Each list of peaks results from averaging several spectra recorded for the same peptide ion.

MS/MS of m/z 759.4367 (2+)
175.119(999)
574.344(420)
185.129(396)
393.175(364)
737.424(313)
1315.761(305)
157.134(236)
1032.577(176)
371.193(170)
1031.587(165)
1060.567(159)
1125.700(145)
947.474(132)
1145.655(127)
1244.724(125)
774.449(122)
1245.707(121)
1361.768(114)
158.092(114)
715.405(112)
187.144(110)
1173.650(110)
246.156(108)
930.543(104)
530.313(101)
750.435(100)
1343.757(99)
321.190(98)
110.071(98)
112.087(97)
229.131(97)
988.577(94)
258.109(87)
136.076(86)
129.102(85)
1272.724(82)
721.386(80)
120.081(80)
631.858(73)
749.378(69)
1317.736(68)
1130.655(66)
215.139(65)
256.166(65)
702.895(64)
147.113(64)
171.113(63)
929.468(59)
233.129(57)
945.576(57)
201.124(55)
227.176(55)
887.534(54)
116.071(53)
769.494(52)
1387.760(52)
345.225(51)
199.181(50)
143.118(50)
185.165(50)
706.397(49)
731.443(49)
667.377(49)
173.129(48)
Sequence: LAADVTGVPTLLVAR + a sodium ion in place of a proton (+21.982 Da) (site open)
Estimated probability: 0.99
Protein's organism: Escherichia coli
Interpreted peaks: 112.087 is R-NH3 immonium | 143.118 is int. VA-CO | 157.134 is a2 | 158.092 is y1-NH3 | 171.113 is int. VA | 173.129 is int. VT-CO | 175.119 is y1 | 185.129 is b2 | 187.144 is int. TL-CO | 199.181 is int. LL-CO | 201.124 is int. VT | 215.139 is int. TL | 227.176 is int. LL | 229.131 is y2-NH3 | 246.156 is y2 | 256.166 is b3 | 345.225 is y3 | 393.175 is b4 | 631.858 is y12 2+ | 667.377 is y13 2+ | 702.895 is y14 2+ | 721.386 is a8 | 749.378 is b8 | 750.435 is precursor-H2O 2+ | 769.494 is y7 | 929.468 is b10-H2O | 947.474 is b10 | 1032.577 is a11 | 1060.567 is b11 | 1125.700 is y11 | 1145.655 is a12 | 1173.650 is b12 | 1244.724 is a13 | 1245.707 is a13 M+1 | 1272.724 is b13 | 1315.761 is a14 | 1343.757 is b14 | 1387.760 is y14-NH3

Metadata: Taxonomy: Escherichia coli. Fragmentation was carried out by HCD.